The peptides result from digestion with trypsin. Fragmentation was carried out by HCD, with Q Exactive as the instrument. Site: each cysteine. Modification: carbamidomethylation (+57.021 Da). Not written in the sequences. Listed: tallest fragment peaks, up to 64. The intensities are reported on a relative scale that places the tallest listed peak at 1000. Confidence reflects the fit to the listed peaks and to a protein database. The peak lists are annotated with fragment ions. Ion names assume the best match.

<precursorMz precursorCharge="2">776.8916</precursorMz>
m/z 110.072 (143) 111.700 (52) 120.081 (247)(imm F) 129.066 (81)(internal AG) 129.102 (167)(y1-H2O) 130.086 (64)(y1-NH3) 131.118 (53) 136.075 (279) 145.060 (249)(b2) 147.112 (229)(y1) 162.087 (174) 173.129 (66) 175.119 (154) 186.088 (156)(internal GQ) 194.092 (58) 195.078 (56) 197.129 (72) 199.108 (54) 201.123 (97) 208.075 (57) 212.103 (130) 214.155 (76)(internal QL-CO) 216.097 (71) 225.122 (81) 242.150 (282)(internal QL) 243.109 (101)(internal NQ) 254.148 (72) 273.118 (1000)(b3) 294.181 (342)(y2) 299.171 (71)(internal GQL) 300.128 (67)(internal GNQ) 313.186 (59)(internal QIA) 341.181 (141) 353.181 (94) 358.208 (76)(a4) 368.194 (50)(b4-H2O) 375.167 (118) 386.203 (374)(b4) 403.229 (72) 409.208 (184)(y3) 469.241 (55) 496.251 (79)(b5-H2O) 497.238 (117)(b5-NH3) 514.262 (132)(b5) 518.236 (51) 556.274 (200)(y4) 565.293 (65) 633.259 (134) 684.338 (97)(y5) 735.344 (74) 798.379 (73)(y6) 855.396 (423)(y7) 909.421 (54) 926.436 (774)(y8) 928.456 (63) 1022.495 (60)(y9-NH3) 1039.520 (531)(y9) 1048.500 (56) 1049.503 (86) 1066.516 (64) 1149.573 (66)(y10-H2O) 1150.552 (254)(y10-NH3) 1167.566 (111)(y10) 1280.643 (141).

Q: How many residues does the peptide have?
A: 14 residues in total.

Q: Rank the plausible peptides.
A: SGQLQIAGNQFDFK
Confidence: 0.99

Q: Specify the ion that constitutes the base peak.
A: m/z 273.118, ion b3, the first 3 residues (SGQ), charge 1+.

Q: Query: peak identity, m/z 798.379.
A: The ion at m/z 798.379 is y6, corresponding to the last 6 residues (NQFDFK), charge 1+.

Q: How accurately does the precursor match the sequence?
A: The computed m/z is 776.8914; the error is therefore +0.3 ppm.

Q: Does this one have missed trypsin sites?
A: There are none.